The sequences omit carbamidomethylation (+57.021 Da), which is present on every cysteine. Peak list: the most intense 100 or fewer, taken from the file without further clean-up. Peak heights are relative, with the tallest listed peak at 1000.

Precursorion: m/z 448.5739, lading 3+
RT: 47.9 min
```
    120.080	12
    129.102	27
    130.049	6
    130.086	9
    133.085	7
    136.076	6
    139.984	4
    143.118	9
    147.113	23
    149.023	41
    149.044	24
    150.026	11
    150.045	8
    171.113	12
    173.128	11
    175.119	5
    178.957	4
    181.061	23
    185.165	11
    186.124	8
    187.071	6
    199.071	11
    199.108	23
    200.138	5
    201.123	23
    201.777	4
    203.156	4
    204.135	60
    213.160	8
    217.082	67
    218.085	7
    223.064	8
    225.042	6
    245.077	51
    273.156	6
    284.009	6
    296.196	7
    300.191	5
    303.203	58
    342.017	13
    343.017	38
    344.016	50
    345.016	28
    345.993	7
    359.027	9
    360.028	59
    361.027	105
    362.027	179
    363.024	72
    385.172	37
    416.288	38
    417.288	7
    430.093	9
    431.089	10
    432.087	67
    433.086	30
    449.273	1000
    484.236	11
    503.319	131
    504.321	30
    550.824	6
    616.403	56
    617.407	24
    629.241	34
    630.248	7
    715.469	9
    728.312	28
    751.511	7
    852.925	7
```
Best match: DEPTGEVLSLVGK (prob. 0.99)
Modified residues: none
Elemental formula: C58H98N14O22
Precursor error: +1.4 ppm
Intensity explained: 27%
Source protein: U5 small nuclear ribonucleoprotein 200 kDa helicase (SNRNP200, O75643)
Residues: 34-46
Stretches of unproven order: D1-E2, P3-E6
Peak identities:
129.10 y1-H2O
130.09 y1-NH3
147.11 y1
186.12 y2-H2O
204.14 y2
217.08 a2
218.09 a2 13C
245.08 b2
300.19 y6-NH3 2+
303.20 y3
385.17 int EPTG
416.29 y4
417.29 y4 13C
484.24 int PTGEV
503.32 y5
504.32 y5 13C
616.40 y6
617.41 y6 13C
629.24 b6
630.25 b6 13C
715.47 y7
728.31 b7

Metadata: The sample is from Homo sapiens. Proteolysis was carried out with trypsin. Peptides were fragmented with HCD.